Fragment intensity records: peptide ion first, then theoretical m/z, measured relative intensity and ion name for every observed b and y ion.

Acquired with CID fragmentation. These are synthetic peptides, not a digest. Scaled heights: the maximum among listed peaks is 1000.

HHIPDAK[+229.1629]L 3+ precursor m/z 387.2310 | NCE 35
514.796 | 1000 b7^2
336.167 | 560 b6^2
300.648 | 440 b5^2
489.360 | 320 y2
560.397 | 160 y3
275.125 | 120 b2
132.102 | 80 y1
443.284 | 80 y6^2
600.289 | 80 b5
675.424 | 80 y4

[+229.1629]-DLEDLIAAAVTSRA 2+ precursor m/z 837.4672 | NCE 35
702.351 | 1000 b4
972.584 | 820 y10
815.435 | 750 b5
792.943 | 530 b13^2
746.416 | 300 y8
928.519 | 290 b6
1087.611 | 260 y11
345.197 | 220 b1
999.556 | 210 b7
587.324 | 190 b3
859.500 | 190 y9
1070.593 | 180 b8
675.378 | 150 y7
1141.630 | 150 b9
1216.653 | 150 y12
1329.737 | 150 y13
604.341 | 140 y6
458.281 | 100 b2
1240.699 | 70 b10
533.304 | 50 y5
430.253 | 40 y9^2
434.236 | 40 y4
665.372 | 10 y13^2
1341.746 | 10 b11

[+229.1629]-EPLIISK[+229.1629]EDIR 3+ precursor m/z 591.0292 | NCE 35
742.442 | 1000 b9^2
288.203 | 360 y2
706.937 | 70 y10^2
359.213 | 60 b1
684.929 | 30 b8^2
798.984 | 30 b10^2
175.119 | 20 y1
569.350 | 20 b3
682.434 | 20 b4
620.407 | 10 b7^2

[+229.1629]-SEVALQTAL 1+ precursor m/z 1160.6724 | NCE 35
857.493 | 1000 b6
1029.578 | 870 b8
958.541 | 680 b7
729.434 | 640 b5
616.366 | 540 y6
545.313 | 290 b3
446.245 | 170 b2

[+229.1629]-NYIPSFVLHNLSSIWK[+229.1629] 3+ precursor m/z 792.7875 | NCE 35
764.430 | 1000 b11^2
562.355 | 595 y2
707.888 | 500 b10^2
849.503 | 500 y5
1163.666 | 381 b8
762.471 | 357 y4
620.361 | 310 b3
650.866 | 310 b9^2
1076.630 | 310 y7
962.587 | 262 y6
376.276 | 238 y1
1050.582 | 238 b7
675.439 | 190 y3
807.946 | 190 b12^2
607.348 | 167 y8^2
951.514 | 143 b6
1001.043 | 119 b15^2
507.276 | 95 b2
851.462 | 95 b13^2
879.001 | 95 y13^2
1213.689 | 95 y8
663.890 | 48 y9^2
713.424 | 48 y10^2
804.445 | 48 b5
908.004 | 48 b14^2
344.213 | 24 b1
717.413 | 24 b4
935.543 | 24 y14^2
1017.075 | 24 y15^2

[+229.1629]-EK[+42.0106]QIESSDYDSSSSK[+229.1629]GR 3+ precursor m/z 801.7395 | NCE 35
469.267 | 1000 y7^2
770.461 | 630 b4
608.312 | 450 y9^2
1188.595 | 330 b8
752.857 | 270 y12^2
657.377 | 200 b3
899.504 | 200 b5
1466.685 | 180 b10
1023.003 | 140 y16^2
937.526 | 130 y7
1115.050 | 130 b16^2
529.318 | 90 b2
763.462 | 90 y5
873.921 | 80 y14^2
986.536 | 60 b6
359.213 | 50 b1
1086.539 | 50 b15^2
1215.617 | 50 y9
526.780 | 40 y8^2
665.825 | 40 y10^2
709.341 | 40 y11^2
777.362 | 40 b11^2
817.379 | 40 y13^2
850.494 | 40 y6
1052.553 | 40 y8
385.734 | 30 b4^2
676.430 | 30 y4
338.719 | 20 y4^2
382.235 | 20 y5^2
425.751 | 20 y6^2
537.287 | 20 b7^2
589.398 | 20 y3
594.801 | 20 b8^2
733.846 | 20 b10^2
820.878 | 20 b12^2
864.394 | 20 b13^2
1073.568 | 20 b7
1351.658 | 20 b9
329.192 | 10 b3^2
1330.644 | 10 y10
1504.708 | 10 y12

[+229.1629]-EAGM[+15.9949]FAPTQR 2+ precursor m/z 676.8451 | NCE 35
852.412 | 1000 b6
359.213 | 510 b1
501.278 | 510 y4
994.477 | 310 y9
572.315 | 300 y5
430.250 | 240 b2
781.375 | 230 b5
923.440 | 200 y8
719.383 | 190 y6
1178.571 | 180 b9
634.307 | 160 b4
487.271 | 150 b3
360.195 | 60 y6^2
1050.513 | 60 b8
303.178 | 50 y2
866.419 | 50 y7
286.661 | 40 y5^2
404.225 | 30 y3
497.742 | 30 y9^2
949.465 | 20 b7